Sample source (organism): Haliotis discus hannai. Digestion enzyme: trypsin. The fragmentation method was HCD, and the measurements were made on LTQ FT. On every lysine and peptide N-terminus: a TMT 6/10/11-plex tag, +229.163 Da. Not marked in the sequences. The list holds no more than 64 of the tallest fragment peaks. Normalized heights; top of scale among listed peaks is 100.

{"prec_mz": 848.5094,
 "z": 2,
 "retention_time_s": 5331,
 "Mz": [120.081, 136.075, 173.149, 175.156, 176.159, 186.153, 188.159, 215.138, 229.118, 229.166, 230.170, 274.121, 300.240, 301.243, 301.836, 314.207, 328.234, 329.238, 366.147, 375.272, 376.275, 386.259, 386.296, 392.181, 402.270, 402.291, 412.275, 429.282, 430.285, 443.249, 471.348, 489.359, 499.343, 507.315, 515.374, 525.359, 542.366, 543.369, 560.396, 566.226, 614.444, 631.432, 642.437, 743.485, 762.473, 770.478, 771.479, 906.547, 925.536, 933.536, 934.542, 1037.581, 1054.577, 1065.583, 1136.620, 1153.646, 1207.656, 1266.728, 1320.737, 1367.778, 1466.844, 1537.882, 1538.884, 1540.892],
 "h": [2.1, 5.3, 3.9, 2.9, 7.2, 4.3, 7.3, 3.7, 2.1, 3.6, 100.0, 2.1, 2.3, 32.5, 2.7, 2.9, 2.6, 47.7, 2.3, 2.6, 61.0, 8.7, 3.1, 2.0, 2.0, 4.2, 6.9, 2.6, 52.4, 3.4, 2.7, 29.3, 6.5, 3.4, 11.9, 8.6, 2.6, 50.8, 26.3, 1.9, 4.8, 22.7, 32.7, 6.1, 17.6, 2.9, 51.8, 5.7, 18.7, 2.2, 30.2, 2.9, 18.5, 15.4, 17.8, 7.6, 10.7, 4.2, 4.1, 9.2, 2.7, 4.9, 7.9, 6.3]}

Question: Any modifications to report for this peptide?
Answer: None.

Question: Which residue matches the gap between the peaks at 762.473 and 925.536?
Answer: Measured gap 163.063 versus residue mass 163.063: a match to tyrosine (Y).

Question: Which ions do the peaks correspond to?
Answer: 376.275 [y1 +K], 489.359 [y2 +I], 560.396 [y3 +A], 631.432 [y4 +A], 762.473 [y5 +M], 925.536 [y6 +Y], 1054.577 [y7 +E], 1153.646 [y8 +V], 1266.728 [y9 +L], 1367.778 [y10 +T], 329.238 [b1 +V], 430.285 [b2 +T], 543.369 [b3 +L], 642.437 [b4 +V], 771.479 [b5 +E], 934.542 [b6 +Y], 1065.583 [b7 +M], 1136.620 [b8 +A], 1207.656 [b9 +A], 1320.737 [b10 +I], 471.348 [y2-H2O], 412.275 [b2-H2O], 525.359 [b3-H2O], 301.243 [a1], 402.291 [a2], 515.374 [a3], 614.444 [a4], 743.485 [a5], 906.547 [a6], 1037.581 [a7], 215.138 [internal TL], 229.118 [internal VE], 274.121 [internal MAA], 314.207 [internal TLV], 366.147 [internal YMA], 392.181 [internal VEY], 443.249 [internal TLVE], 136.075 [imm Y], 230.170 [tag ion]

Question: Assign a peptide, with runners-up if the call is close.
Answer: VTLVEYMAAIK, 0.99